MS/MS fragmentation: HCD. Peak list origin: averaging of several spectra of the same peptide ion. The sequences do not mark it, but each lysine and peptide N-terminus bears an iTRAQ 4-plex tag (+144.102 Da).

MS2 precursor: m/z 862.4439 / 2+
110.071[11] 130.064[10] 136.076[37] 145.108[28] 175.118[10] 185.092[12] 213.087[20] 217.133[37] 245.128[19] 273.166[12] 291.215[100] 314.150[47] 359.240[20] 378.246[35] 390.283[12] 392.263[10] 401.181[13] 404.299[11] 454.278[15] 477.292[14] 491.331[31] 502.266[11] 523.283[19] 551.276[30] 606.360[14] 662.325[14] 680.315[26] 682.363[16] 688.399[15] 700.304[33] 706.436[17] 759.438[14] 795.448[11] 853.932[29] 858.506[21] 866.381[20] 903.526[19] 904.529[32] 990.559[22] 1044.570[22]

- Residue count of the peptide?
  Residues: 14.

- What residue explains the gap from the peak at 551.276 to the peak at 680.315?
  Observed 129.039, residue mass 129.043, matched to glutamate (E).

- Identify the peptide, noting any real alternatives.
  {"QMFEGEVASLEALR": "99%"}

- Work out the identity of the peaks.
  - intact tag, 145.108
- y1, 175.118
- b1, 273.166
- y3, 359.240
- a3, 523.283
- b3, 551.276
- b4, 680.315
- y6, 688.399
- y7, 759.438
- p-NH3(2+), 853.932
- y8, 858.506
- b6, 866.381
- y10, 1044.570

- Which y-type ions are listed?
  y1, y3, y6, y7, y8 and y10.

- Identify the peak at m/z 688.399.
  The peak at m/z 688.399 is the ion y6, which here means the last 6 residues (SLEALR), charge 1+.

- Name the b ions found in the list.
  b1, b3, b4 and b6.